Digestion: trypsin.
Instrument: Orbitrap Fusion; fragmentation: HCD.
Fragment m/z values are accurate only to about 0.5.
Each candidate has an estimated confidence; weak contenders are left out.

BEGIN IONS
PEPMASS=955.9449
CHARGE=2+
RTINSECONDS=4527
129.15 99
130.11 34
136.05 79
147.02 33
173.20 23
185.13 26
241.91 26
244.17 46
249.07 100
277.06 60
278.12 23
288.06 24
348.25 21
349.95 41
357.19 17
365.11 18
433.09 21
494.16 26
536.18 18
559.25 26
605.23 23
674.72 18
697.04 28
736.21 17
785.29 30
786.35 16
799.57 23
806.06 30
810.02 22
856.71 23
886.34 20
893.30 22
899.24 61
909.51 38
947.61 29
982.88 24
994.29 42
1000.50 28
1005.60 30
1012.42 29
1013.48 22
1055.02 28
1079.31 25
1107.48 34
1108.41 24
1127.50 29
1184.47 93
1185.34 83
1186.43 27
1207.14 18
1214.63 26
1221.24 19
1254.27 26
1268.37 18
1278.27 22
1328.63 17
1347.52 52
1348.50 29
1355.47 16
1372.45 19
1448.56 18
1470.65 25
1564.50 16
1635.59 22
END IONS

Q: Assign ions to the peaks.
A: 147.02 (y1+ +K), 365.11 (y3+ +FA), 494.16 (y4+ +E), 785.29 (y6+ +YQ), 1127.50 (y9+ +DIN), 1184.47 (y10+ +G), 1347.52 (y11+ +Y), 674.72 (y11++), 1448.56 (y12+ +T), 277.06 (b2+ +IY), 348.25 (b3+ +A), 605.23 (y5-NH3+), 994.29 (b9-H2O+), 249.07 (a2+), 536.18 (a5+), 899.24 (b8+ or y7+), 1012.42 (y8+ or b9+), 136.05 (immonium Y), 786.35 (y6+ 13C), 1185.34 (y10+ 13C), 1348.50 (y11+ 13C)

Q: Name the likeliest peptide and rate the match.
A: IYADTYGDINYQEFAK
Probability correct: 0.99

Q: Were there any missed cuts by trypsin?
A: Zero missed sites.

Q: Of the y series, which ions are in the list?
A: y1, y3, y4, y6, y9, y10, y11 and y12.

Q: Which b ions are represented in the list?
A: b2 and b3.

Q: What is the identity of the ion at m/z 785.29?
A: That peak, m/z 785.29, is y6+: the last 6 residues (YQEFAK), charge 1+.